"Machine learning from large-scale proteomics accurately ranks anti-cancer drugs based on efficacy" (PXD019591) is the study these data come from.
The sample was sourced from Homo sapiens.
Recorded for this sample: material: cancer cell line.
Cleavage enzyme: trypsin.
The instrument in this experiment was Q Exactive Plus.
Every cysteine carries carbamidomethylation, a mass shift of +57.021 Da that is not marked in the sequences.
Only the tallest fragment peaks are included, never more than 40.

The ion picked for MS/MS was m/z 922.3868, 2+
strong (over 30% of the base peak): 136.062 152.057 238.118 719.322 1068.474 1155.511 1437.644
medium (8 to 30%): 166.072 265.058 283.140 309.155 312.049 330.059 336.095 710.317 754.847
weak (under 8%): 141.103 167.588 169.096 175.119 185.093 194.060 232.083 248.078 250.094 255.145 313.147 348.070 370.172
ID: S(+79.97)PAAPGQSPTGSVCYER
Est. probability: 0.90
Modified residues: phosphorylation on S1
Error: -0.9 ppm
Backbone bonds with an ion: 6 of 16
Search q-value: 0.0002
Species: Homo sapiens
Order not shown by the fragments: S1-P2, P5-Q7, P9-E16
Assigned peaks: 141.10 is internal-PA-CO, 169.10 is internal-PA, 175.12 is y1, 185.09 is internal-SP, 238.12 is b3-H3PO4, 265.06 is b2, 283.14 is internal-PGQ, 309.16 is b4-H3PO4, 336.10 is b3, 370.17 is internal-PGQS, 710.32 is y13-H2O 2+, 719.32 is y13 2+, 754.85 is y14 2+, 1068.47 is y9, 1155.51 is y10, 1437.64 is y13